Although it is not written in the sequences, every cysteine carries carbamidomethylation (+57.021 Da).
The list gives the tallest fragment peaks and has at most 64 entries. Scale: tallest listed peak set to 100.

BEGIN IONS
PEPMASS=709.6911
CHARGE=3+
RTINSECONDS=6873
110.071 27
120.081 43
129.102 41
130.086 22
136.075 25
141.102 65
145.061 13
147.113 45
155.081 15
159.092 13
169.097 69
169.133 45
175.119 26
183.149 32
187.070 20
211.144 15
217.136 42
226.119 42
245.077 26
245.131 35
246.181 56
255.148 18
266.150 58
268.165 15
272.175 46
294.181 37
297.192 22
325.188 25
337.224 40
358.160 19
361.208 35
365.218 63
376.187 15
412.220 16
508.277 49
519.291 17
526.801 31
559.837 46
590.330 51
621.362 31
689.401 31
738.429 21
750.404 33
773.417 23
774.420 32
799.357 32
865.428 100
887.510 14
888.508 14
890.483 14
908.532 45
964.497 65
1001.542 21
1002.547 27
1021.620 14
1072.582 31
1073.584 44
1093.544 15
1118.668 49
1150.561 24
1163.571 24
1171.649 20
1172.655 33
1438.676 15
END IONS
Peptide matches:
  APPVPGAVSGGSGEVDELFDVK - high
Modified residues: none
Calculated monoisotopic mass: 2126.0532 Da
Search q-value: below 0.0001
Protein: Coatomer subunit epsilon (Cope, O89079)
Measured neutral mass: 2126.051 Da
Peak identities: 120.081: imm F; 129.102: y1-H2O; 130.086: y1-NH3; 141.102: a2; 145.061: internal-SG; 147.113: y1; 155.081: internal-PG; 169.097: b2; 187.070: internal-GE; 226.119: internal-PGA; 245.077: internal-DE; 246.181: y2; 266.150: b3; 294.181: internal-PPV; 325.188: internal-VPGA; 337.224: a4; 358.160: internal-DEL; 361.208: y3; 365.218: b4; 376.187: internal-LFD; 412.220: internal-PGAVS; 508.277: y4; 519.291: b6; 590.330: b7; 621.362: y5; 689.401: b8; 750.404: y6; 865.428: y7; 890.483: b11; 964.497: y8; 1093.544: y9; 1150.561: y10; 1163.571: b14; 1438.676: y14

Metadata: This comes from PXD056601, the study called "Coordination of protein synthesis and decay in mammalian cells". Derived from Mus musculus. Peptides were generated by digestion with trypsin. Spectra were recorded on Orbitrap Exploris 480 using HCD fragmentation.